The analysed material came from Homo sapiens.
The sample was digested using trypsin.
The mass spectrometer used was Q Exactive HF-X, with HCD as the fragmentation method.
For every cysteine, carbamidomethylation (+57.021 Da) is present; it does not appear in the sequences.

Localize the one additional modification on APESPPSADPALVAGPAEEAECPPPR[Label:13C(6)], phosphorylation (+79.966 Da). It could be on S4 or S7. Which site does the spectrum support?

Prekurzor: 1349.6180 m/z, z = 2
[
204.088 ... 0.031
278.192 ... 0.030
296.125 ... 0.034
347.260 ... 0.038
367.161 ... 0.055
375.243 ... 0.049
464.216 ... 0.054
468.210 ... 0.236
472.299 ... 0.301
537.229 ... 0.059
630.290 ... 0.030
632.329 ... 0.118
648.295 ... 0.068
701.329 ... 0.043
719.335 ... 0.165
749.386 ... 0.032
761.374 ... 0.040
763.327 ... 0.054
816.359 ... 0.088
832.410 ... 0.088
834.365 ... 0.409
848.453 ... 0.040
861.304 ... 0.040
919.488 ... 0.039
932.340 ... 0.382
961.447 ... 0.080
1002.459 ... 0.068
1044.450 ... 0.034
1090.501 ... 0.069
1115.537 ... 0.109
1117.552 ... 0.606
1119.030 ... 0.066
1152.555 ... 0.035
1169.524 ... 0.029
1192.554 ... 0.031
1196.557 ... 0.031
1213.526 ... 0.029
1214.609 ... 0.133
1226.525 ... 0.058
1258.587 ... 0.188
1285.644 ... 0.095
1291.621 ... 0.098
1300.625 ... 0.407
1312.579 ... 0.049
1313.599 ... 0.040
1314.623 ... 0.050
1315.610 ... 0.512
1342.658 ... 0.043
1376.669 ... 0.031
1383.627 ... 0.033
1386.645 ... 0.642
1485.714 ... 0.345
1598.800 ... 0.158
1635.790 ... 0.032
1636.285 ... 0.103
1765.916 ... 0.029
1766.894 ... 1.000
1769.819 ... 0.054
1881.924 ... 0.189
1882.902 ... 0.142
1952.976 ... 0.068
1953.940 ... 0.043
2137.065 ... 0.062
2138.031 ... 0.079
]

The modification must be on S4, not on S7, to fit y22²⁺ at 1117.552 and y21 at 2137.065. The answer is S4, corresponding to APES[Phospho]PPSADPALVAGPAEEAECPPPR[Label:13C(6)].

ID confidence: confident, 99%
Annotated peaks: 1766.89 y17, 1386.65 y13, 1117.55 y22²⁺, 1315.61 y12, 834.37 b9-H3PO4, 1300.63 p-H3PO4²⁺, 932.34 b9, 1485.71 y14, 472.30 y4, 468.21 int(PPSAD), 1881.92 y18, 1258.59 y11, 719.34 b8-H3PO4, 1598.80 y15, 1214.61 b13-H3PO4, 632.33 y5, 1115.54 b12-H3PO4, 1285.64 b14-H3PO4, 832.41 y7, 961.45 y8, 1090.50 y9, 1002.46 b11-H3PO4, 1952.98 y19, 648.30 b7-H3PO4, 2137.07 y21, 367.16 b4-H3PO4, 464.22 b5-H3PO4, 1312.58 b13, 375.24 y3, 1342.66 b15-H3PO4, 761.37 y6, 1383.63 b14, 278.19 y2, 1213.53 b12